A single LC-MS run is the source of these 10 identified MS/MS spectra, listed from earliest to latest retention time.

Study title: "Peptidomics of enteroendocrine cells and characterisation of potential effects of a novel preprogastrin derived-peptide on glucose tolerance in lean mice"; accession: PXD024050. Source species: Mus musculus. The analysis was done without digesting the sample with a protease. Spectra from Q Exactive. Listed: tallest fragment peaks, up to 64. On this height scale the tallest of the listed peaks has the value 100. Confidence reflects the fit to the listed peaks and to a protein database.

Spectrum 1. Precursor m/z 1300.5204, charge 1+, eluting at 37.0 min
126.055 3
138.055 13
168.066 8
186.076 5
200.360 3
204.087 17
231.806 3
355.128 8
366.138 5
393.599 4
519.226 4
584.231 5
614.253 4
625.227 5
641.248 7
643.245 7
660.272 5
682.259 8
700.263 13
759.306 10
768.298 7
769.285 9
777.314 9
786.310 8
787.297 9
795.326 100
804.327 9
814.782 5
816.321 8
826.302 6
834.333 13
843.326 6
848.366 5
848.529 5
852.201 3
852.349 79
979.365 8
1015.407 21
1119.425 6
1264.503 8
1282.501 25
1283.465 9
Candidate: GGGNYGPGGSGGSGGY
Confidence: 90%
Runners-up: none in contention
Mods: none; Intensity explained: 64%; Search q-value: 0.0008
Peaks accounted for:
584.231 → y7
641.248 → y8 +G
795.326 → y10 +PG
852.349 → y11 +G
1015.407 → y12 +Y
660.272 → b8
804.327 → b10 +GS
777.314 → y10-H2O
834.333 → y11-H2O
643.245 → b8-NH3
700.263 → b9-NH3
786.310 → b10-H2O
787.297 → b10-NH3
843.326 → b11-H2O
1282.501 → precursor-H2O

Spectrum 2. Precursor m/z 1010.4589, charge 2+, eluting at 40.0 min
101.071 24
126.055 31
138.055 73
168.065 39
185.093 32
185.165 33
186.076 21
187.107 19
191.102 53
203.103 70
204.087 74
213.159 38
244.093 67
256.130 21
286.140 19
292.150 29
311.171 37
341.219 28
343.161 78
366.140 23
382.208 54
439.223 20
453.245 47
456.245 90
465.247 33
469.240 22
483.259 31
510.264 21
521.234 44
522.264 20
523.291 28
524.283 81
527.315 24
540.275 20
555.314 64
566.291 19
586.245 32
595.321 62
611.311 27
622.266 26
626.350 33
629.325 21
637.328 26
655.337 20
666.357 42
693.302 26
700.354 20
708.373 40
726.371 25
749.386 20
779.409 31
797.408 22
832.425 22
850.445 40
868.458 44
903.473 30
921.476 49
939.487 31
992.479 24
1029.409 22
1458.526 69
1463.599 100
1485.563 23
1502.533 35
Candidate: LVQDVANNTNEEAGDGTTTA
Confidence: 90%
Runners-up: none in contention
Mods: none; Intensity explained: 20%; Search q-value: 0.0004
Peaks accounted for:
191.102 → y2 +TA
292.150 → y3 +T
622.266 → y7
693.302 → y8 +A
213.159 → b2 +LV
341.219 → b3 +Q
456.245 → b4 +D
555.314 → b5 +V
626.350 → b6 +A
439.223 → b4-NH3
185.165 → a2
527.315 → a5
101.071 → imm(Q)

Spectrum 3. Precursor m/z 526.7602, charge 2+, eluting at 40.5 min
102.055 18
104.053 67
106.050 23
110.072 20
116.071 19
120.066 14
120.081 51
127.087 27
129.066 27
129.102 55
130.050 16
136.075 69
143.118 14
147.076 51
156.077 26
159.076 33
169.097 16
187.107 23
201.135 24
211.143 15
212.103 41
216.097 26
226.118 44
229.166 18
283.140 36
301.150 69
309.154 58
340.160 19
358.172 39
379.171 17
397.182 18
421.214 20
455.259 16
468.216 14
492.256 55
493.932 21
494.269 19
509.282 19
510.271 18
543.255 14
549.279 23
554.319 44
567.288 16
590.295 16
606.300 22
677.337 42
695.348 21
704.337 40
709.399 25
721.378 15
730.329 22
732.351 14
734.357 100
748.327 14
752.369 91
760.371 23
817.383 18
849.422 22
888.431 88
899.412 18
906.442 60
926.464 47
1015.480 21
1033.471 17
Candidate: GAGPGGLGGAGPGAG
Confidence: 99%
Runners-up: none in contention
Mods: none; Intensity explained: 47%; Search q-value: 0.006
Peaks accounted for:
147.076 → y2 +AG
301.150 → y4 +PG
358.172 → y5 +G
543.255 → y8 +GGA
129.066 → b2 +GA
283.140 → b4 +GP
340.160 → b5 +G
397.182 → b6 +G
510.271 → b7 +L
567.288 → b8 +G
695.348 → b10 +GA
752.369 → b11 +G
849.422 → b12 +P
906.442 → b13 +G
379.171 → b6-H2O
492.256 → b7-H2O
549.279 → b8-H2O
606.300 → b9-H2O
677.337 → b10-H2O
734.357 → b11-H2O
888.431 → b13-H2O
212.103 → GPG internal
226.118 → AGP internal

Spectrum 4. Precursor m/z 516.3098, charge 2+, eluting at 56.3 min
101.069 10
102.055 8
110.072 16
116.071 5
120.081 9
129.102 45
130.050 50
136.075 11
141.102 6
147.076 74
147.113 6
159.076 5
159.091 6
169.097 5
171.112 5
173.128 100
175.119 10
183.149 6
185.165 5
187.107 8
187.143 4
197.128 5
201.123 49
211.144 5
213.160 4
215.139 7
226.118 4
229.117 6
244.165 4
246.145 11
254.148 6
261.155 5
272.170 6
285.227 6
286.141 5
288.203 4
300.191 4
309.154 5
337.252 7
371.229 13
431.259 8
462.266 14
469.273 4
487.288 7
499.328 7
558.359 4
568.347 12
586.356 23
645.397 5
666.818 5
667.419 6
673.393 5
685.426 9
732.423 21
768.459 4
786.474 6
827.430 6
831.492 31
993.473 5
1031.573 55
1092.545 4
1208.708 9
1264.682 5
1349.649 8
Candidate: SLVSKGTLVQ
Confidence: 95%
Runners-up: none in contention
Mods: none; Intensity explained: 52%; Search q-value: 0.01
Peaks accounted for:
147.076 → y1 +Q
246.145 → y2 +V
645.397 → y6
732.423 → y7 +S
831.492 → y8 +V
201.123 → b2 +SL
300.191 → b3 +V
673.393 → b7
786.474 → b8 +L
130.050 → y1-NH3
229.117 → y2-NH3
768.459 → b8-H2O
173.128 → a2
159.076 → GT internal
169.097 → VS-H2O internal
185.165 → LV-CO internal
187.107 → VS internal
187.143 → TL-CO internal
197.128 → TL-H2O internal
213.160 → LV internal
215.139 → TL internal
371.229 → GTLV internal

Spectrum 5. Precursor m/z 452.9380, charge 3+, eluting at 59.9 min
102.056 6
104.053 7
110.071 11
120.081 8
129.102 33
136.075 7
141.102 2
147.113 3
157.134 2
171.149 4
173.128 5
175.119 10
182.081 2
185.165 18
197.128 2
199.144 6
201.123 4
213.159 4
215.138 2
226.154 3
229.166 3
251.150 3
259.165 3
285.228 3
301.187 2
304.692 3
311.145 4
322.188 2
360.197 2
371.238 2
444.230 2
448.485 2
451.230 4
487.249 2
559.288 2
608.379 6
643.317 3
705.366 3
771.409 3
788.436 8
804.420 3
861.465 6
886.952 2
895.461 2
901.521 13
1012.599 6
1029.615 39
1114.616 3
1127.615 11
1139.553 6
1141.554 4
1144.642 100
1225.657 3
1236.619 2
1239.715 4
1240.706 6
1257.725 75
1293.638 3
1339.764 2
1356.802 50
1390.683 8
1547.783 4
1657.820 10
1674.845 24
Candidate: VLDKLKAERER
Confidence: 99%
Runners-up: none in contention
Mods: none; Intensity explained: 59%; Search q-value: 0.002
Peaks accounted for:
175.119 → y1 +R
788.436 → y6
901.521 → y7 +L
1029.615 → y8 +K
1144.642 → y9 +D
1257.725 → y10 +L
213.159 → b2 +VL
643.317 → y5-NH3
771.409 → y6-NH3
1127.615 → y9-NH3
1239.715 → y10-H2O
1240.706 → y10-NH3
185.165 → a2
1356.802 → precursor
102.056 → imm(E)

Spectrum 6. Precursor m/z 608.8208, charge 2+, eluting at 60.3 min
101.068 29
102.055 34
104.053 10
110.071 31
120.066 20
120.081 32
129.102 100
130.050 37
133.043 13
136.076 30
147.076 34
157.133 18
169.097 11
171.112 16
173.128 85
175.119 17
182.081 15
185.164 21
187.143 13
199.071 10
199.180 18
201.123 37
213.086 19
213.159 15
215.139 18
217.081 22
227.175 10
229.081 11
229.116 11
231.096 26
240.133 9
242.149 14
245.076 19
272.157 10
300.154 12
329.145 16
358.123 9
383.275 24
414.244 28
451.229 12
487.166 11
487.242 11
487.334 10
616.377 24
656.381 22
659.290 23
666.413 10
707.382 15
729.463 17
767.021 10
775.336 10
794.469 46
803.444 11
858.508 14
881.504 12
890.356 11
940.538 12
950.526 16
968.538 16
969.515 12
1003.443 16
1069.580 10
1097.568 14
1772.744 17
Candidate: ILRPWQSSET
Confidence: 98%
Runners-up: none in contention
Mods: none; Intensity explained: 21%; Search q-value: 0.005
Peaks accounted for:
120.066 → y1 +T
227.175 → b2 +IL
383.275 → b3 +R
666.413 → b5 +PW
794.469 → b6 +Q
881.504 → b7 +S
968.538 → b8 +S
1097.568 → b9 +E
102.055 → y1-H2O
231.096 → y2-H2O
950.526 → b8-H2O
199.180 → a2
940.538 → a8
1069.580 → a9

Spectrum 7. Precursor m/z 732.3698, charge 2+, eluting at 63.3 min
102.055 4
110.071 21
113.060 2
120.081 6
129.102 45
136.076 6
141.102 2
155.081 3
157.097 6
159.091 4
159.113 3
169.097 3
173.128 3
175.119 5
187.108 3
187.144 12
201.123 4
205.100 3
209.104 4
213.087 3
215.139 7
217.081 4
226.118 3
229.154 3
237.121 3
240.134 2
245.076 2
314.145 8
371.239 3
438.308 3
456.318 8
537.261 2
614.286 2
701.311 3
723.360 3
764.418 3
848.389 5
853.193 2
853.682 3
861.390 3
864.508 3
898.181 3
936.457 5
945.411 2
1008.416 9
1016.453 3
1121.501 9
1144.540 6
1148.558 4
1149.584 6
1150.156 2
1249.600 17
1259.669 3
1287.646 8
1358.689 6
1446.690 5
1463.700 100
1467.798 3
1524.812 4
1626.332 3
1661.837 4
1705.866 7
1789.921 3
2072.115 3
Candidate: TLKLC[+57.0215]FSTAQHAS
Confidence: 99%
Runners-up: none in contention
Mods: carbamidomethylation on C5; Intensity explained: 29%; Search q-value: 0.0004
Peaks accounted for:
314.145 → y3 +HAS
614.286 → y6 +TAQ
701.311 → y7 +S
848.389 → y8 +F
1008.416 → y9 +C[+57.0215]
1121.501 → y10 +L
1249.600 → y11 +K
215.139 → b2 +TL
456.318 → b4 +KL
1287.646 → b11
1358.689 → b12 +A
438.308 → b4-H2O
187.144 → a2
723.360 → precursor-H2O 2+
110.071 → imm(H)
120.081 → imm(F)

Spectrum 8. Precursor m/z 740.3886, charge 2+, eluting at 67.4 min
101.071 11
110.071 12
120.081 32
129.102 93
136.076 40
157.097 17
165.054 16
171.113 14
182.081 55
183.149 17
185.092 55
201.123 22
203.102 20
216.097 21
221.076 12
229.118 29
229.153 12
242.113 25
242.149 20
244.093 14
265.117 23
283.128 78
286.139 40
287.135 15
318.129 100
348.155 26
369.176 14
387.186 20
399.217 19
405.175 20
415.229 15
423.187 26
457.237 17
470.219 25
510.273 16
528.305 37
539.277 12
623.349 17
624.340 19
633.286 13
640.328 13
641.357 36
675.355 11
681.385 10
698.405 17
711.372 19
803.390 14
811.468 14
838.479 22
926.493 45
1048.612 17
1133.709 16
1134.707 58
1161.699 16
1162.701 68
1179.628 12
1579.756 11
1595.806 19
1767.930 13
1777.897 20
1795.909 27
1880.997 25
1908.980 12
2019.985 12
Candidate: [+42.0106]-AKNTAIGIDLGTTY
Confidence: 99%
Runners-up: none in contention
Mods: acetylation on the N-terminus; Intensity explained: 32%; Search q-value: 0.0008
Peaks accounted for:
182.081 → y1 +Y
283.128 → y2 +T
242.149 → b2 +[+42.0106]-AK
457.237 → b4 +NT
641.357 → b6 +AI
811.468 → b8 +GI
926.493 → b9 +D
265.117 → y2-H2O
423.187 → y4-H2O
675.355 → y13-NH3 2+
510.273 → b5-H2O
623.349 → b6-H2O
624.340 → b6-NH3
1179.628 → b12-H2O
286.139 → GID internal
287.135 → NTA internal
387.186 → DLGT internal
415.229 → KNTA internal
136.076 → imm(Y)

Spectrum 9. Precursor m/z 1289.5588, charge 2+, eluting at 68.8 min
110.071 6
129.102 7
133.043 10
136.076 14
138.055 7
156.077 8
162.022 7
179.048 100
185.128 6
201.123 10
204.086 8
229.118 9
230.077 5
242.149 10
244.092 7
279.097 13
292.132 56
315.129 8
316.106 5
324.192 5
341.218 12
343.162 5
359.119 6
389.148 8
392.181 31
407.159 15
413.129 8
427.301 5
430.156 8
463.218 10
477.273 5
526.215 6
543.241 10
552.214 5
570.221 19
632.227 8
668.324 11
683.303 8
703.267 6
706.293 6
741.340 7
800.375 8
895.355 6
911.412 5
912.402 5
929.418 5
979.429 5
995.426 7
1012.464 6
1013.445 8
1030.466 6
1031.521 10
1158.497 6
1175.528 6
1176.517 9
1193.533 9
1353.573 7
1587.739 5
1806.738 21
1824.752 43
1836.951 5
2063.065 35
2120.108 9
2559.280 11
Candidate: QLVENTDETYC[+57.0215]IDNEALYDIC[+57.0215]
Confidence: 99%
Runners-up: none in contention
Mods: carbamidomethylation on C11 and carbamidomethylation on C21; Intensity explained: 71%; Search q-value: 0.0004
Peaks accounted for:
179.048 → y1 +C[+57.0215]
292.132 → y2 +I
407.159 → y3 +D
570.221 → y4 +Y
683.303 → y5 +L
242.149 → b2 +QL
341.218 → b3 +V
800.375 → b7
929.418 → b8 +E
1030.466 → b9 +T
1193.533 → b10 +Y
1353.573 → b11 +C[+57.0215]
1824.752 → b15
389.148 → y3-H2O
552.214 → y4-H2O
324.192 → b3-NH3
668.324 → b6-NH3
911.412 → b8-H2O
912.402 → b8-NH3
1012.464 → b9-H2O
1013.445 → b9-NH3
1175.528 → b10-H2O
1806.738 → b15-H2O
185.128 → AL internal
201.123 → VE-CO internal
229.118 → VE internal
230.077 → DN internal
244.092 → EN internal
279.097 → YD internal
315.129 → NEA internal
343.162 → VEN internal
359.119 → DNE internal
392.181 → LYD internal
430.156 → DNEA internal
463.218 → ALYD internal
133.043 → imm(C(cam))
136.076 → imm(Y)

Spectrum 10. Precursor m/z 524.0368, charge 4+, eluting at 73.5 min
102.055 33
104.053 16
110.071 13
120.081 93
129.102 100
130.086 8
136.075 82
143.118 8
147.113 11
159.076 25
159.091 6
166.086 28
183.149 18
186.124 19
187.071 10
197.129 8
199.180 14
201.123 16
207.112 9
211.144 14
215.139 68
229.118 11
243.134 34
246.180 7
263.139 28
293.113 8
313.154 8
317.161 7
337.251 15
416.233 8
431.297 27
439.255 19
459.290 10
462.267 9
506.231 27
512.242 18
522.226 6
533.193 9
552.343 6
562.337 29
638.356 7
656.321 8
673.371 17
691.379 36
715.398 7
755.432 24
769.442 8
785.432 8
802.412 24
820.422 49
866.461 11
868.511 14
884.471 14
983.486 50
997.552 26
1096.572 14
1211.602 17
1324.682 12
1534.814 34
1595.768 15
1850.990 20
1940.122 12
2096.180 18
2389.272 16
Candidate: LESTKPIIDLYEEMGKVK
Confidence: 99%
Runners-up: none in contention
Mods: none; Intensity explained: 64%; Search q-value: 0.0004
Peaks accounted for:
147.113 → y1 +K
246.180 → y2 +V
431.297 → y4 +GK
562.337 → y5 +M
691.379 → y6 +E
820.422 → y7 +E
983.486 → y8 +Y
1096.572 → y9 +L
1211.602 → y10 +D
1324.682 → y11 +I
1534.814 → y13 +PI
1850.990 → y16 +STK
243.134 → b2 +LE
769.442 → b7
997.552 → b9 +ID
129.102 → y1-H2O
130.086 → y1-NH3
673.371 → y6-H2O
802.412 → y7-H2O
638.356 → b6-H2O
215.139 → a2
183.149 → PI-CO internal
186.124 → GK internal
201.123 → ID-CO internal
211.144 → PI internal
229.118 → ID internal
293.113 → YE internal
317.161 → MGK internal
416.233 → MGKV internal
439.255 → PIID internal
552.343 → PIIDL internal
715.398 → PIIDLY internal
102.055 → imm(E)
104.053 → imm(M)
136.075 → imm(Y)